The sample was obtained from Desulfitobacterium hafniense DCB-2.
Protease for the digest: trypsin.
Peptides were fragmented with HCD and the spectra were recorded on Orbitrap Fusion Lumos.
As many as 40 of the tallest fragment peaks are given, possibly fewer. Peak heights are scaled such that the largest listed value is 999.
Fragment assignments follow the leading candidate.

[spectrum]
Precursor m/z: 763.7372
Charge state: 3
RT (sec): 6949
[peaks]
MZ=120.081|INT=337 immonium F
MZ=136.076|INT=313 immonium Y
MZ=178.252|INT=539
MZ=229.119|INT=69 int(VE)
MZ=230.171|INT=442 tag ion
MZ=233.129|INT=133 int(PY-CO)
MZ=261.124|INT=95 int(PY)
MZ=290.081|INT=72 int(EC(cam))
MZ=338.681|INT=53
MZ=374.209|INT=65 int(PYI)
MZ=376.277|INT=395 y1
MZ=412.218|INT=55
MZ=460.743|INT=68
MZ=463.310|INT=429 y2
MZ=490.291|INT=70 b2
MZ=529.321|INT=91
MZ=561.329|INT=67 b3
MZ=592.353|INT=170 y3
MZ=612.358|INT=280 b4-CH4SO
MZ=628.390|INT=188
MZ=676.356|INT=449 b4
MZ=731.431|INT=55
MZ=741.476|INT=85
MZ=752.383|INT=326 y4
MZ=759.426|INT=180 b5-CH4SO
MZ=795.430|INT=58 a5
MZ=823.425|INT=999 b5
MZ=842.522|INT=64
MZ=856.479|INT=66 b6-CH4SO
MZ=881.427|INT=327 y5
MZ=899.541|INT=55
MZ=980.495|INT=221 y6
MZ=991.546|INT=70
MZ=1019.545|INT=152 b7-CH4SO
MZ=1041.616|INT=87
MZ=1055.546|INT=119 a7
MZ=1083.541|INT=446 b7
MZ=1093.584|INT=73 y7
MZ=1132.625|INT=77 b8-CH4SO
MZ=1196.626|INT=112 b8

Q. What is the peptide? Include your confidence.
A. (tmt)-M(ox)LADFPYIIVEC(cam)ESK(tmt)
Est. probability: 0.99

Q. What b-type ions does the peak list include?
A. b2, b3, b4, b5, b7 and b8.

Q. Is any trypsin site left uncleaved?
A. None were missed.

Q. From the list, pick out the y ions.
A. y1, y2, y3, y4, y5, y6 and y7.